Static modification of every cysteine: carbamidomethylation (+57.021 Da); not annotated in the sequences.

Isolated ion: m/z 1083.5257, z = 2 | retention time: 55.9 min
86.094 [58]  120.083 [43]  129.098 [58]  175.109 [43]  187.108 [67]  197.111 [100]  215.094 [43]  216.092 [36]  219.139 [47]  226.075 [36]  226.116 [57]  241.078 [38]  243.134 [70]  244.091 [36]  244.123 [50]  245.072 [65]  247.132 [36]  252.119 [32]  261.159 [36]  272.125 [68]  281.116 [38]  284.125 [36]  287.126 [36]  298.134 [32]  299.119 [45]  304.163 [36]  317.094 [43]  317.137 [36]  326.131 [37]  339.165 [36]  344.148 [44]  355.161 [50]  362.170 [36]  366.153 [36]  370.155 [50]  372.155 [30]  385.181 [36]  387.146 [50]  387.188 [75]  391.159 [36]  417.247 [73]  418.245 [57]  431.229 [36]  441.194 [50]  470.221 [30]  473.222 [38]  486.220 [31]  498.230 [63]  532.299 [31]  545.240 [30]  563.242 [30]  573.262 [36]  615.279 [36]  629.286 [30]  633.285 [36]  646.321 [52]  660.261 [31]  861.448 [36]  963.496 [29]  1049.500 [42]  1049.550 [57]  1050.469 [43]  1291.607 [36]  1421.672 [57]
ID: AAEDVFLEEISTGASNDLER
Probability: 0.90
Other candidates: none found
Precursor mass error: +11.3 ppm
Share of listed intensity explained: 24%
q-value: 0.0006
Organism: Helicobacter pylori
Order not fixed by the main ion series: A1-E3, L7-E8, E9-I10, S11-S15, N16-D17, E19-R20
Peak identities: {"86.09": "immonium L/I", "120.08": "immonium F", "272.13": "b(3)", "304.16": "y(2)", "344.15": "int. EDV", "362.17": "int. DVF", "387.15": "b(4)", "417.25": "y(3)", "486.22": "b(5)", "615.28": "b(6)-H2O", "629.29": "y(5)-NH3", "633.29": "b(6)", "646.32": "y(5)", "1049.50": "y(10)", "1291.61": "y(12)"}

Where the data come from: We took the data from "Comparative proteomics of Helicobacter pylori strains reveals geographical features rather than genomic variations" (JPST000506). The sample: organism: Helicobacter pylori. Peptides were generated by digestion with trypsin.